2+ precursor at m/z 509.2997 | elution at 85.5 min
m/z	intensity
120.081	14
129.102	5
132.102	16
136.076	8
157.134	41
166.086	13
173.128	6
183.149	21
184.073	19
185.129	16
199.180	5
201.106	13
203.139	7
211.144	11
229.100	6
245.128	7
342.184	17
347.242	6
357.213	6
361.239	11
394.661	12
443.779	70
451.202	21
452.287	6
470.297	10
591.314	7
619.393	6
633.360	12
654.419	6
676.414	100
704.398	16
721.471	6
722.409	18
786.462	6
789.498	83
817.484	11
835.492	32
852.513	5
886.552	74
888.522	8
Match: MPLGARILF (almost certain)
Elemental formula: C48H80N12O10S | Bonds covered: 5 of 8 | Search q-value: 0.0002 | Protein: Cytochrome c oxidase assembly factor 1 homolog (COA1, Q9GZY4) | Residues: 13-21
Labelled peaks: 166.09 is y1 +F; 619.39 is y5; 676.41 is y6 +G; 789.50 is y7 +L; 886.55 is y8 +P; 443.78 is y8++; 229.10 is b2 +MP; 342.18 is b3 +L; 852.51 is b8; 835.49 is b8-NH3; 201.11 is a2; 183.15 is PL-CO internal; 211.14 is PL internal; 120.08 is imm F

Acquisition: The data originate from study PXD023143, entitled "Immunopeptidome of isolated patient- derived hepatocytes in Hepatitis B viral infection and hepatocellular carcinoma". Taxon: Homo sapiens. The sample: extract: HLA-I bound peptides (immunoprecipitation). The peptides were analyzed without enzymatic digestion. Acquisition: HCD on Orbitrap Fusion Lumos.